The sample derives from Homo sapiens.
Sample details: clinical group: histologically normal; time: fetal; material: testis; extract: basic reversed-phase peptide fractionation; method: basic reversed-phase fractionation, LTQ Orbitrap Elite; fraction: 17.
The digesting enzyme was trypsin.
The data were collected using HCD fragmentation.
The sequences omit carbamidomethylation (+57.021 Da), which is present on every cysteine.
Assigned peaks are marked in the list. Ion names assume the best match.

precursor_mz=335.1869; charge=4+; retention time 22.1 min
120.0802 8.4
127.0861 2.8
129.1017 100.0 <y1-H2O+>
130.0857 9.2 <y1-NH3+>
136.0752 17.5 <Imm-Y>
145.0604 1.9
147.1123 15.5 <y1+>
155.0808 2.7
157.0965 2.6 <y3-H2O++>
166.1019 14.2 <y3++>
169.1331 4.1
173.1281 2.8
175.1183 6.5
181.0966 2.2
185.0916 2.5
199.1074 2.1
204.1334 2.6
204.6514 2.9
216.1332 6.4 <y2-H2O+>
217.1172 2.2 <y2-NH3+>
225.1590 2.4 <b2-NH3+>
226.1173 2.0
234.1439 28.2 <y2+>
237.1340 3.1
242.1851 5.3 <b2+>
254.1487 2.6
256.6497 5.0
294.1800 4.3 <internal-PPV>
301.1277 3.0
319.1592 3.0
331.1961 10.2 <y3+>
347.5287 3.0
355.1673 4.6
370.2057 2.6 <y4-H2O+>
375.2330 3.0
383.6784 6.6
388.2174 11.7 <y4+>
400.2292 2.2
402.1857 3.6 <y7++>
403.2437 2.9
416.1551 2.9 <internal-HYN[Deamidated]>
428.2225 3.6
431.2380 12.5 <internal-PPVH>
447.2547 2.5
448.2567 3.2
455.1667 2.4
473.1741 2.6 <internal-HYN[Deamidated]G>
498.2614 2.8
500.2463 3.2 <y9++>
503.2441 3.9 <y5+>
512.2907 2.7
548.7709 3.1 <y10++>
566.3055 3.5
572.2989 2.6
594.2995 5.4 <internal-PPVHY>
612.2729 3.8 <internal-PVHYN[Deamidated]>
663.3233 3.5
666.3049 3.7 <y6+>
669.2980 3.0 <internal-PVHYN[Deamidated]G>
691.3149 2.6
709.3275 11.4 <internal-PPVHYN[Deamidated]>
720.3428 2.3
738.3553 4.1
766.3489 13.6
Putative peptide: LKPPVHYN[Deamidated]GPSK 0.99
Calculated mass: 1336.7139 Da
Backbone bonds with an ion: 9 of 11
Source protein: Double-stranded RNA-specific adenosine deaminase (ADAR, P55265)
Protein positions: 432-443